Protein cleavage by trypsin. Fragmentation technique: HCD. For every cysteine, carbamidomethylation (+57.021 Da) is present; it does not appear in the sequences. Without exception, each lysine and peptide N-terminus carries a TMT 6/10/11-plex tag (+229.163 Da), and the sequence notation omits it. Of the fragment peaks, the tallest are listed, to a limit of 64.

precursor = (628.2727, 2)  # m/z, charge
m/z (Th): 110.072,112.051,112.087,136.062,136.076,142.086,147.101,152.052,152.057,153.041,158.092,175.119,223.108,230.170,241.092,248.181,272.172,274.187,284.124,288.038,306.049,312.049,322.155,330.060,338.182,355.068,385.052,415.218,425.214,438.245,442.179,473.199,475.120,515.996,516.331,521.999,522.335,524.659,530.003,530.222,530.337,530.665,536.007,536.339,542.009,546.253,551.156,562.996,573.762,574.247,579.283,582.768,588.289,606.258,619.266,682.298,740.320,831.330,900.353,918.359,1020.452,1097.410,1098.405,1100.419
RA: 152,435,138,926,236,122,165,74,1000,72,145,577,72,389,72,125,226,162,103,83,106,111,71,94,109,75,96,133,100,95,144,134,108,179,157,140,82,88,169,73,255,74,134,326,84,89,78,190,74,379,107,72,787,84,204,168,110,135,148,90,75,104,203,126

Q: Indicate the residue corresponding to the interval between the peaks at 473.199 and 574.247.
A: The match is threonine (T): gap 101.048, residue mass 101.048.

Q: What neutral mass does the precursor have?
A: Result 1254.531 Da; calc: (m/z − 1.00728) × 2.

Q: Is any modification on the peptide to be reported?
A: Yes, this peptide carries phosphorylation on Y1.

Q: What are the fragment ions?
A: y1 +R at 175.12, y2 +Y at 338.18, y3 +S at 425.21, y5 +PC at 682.30, b1 +Y[+79.9663] at 473.20, b2 +T at 574.25, b4 +PC at 831.33, b5 +S at 918.36, y1-NH3 at 158.09, y4-H2O^2 at 284.12, b5-H2O at 900.35, a2 at 546.25, p-H3PO4^2 at 579.28, p-H2O^2 at 619.27, imm R-NH3 at 112.09, imm Y at 136.08, whole tag at 230.17

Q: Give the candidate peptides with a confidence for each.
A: Y[+79.9663]TPCSYR
ID confidence: 0.99

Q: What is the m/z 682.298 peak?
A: What appears at m/z 682.298 is y5, namely the last 5 residues (PCSYR), charge 1+.